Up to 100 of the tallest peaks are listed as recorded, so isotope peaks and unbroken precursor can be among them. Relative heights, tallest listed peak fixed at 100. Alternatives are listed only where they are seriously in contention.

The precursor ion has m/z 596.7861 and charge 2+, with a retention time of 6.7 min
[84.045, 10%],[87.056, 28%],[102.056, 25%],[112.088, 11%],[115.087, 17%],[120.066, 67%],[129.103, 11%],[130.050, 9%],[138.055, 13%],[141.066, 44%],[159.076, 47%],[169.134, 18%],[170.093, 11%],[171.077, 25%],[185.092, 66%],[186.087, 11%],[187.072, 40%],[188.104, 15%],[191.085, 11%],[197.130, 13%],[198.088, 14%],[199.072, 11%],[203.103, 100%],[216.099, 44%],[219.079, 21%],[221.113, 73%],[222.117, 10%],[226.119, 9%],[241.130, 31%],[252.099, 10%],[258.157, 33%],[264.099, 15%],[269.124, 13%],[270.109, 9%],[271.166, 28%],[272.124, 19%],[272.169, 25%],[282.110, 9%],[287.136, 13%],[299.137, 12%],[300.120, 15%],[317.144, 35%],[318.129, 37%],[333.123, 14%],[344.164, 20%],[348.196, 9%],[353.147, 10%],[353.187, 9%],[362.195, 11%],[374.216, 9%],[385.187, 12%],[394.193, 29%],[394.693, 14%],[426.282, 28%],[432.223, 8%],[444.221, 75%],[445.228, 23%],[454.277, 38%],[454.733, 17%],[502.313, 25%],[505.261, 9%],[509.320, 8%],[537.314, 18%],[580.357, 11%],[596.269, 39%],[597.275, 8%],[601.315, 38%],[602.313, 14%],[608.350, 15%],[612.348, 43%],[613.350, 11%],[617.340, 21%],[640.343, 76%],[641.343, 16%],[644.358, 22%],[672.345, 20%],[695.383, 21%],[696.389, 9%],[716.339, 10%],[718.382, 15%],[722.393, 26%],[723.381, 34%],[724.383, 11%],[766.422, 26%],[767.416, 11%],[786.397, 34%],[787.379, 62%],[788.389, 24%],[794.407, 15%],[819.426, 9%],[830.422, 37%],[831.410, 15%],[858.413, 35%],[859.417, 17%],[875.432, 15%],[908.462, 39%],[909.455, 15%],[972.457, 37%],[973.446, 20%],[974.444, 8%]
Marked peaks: 120.066 = y1 +T, 221.113 = y2 +T, 187.072 = b2 +AD, 444.221 = b4 +TR, 640.343 = b6 +PV, 787.379 = b7 +M(+15.99), 394.193 = b7²⁺, 858.413 = b8 +A, 972.457 = b9 +N, 102.056 = y1-H2O, 203.103 = y2-H2O, 317.144 = y3-H2O, 318.129 = y3-NH3, 270.109 = b3-H2O, 723.381 = b7-CH4SO, 385.187 = b7-H2O²⁺, 908.462 = b9-CH4SO, 159.076 = a2, 612.348 = a6, 830.422 = a8, 269.124 = internal ANT-H2O, 287.136 = internal ANT, 333.123 = internal M(+15.99)AN, 344.164 = internal PVM(+15.99), 454.277 = internal TRPV, 87.056 = immonium N, 112.088 = immonium R-NH3, 222.117 = y2 M+1, 394.693 = b7²⁺ M+1, 445.228 = b4 M+1, 613.350 = a6 M+1, 641.343 = b6 M+1, 724.383 = b7-CH4SO M+1, 788.389 = b7 M+1, 859.417 = b8 M+1
Proposed peptide: ADTRPVM(+15.99)ANTT (99%)
Molecular formula: C47H81N15O19S
Theoretical neutral mass: 1191.5554 Da
Matched intensity: 50%
Cleavages seen: 7 of 10
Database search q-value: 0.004
Protein match: Putative Outer membrane protein, OmpA/MotB family (NITMOv2_0198, A0A0K2G6R5)
Protein positions: 389-399
Species: Nitrospira moscoviensis

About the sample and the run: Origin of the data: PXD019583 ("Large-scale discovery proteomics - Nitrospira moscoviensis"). The origin of the sample is Nitrospira moscoviensis. Recorded for this sample: strain: M-1; genome: NZ_CP011801.1; material: cells; medium: NOB mineral salts medium with nitrite; setting: membrane bioreactor, steady state; extract: membrane protein fraction (DDM solubilised). Protease used: chymotrypsin. Recorded on Q Exactive.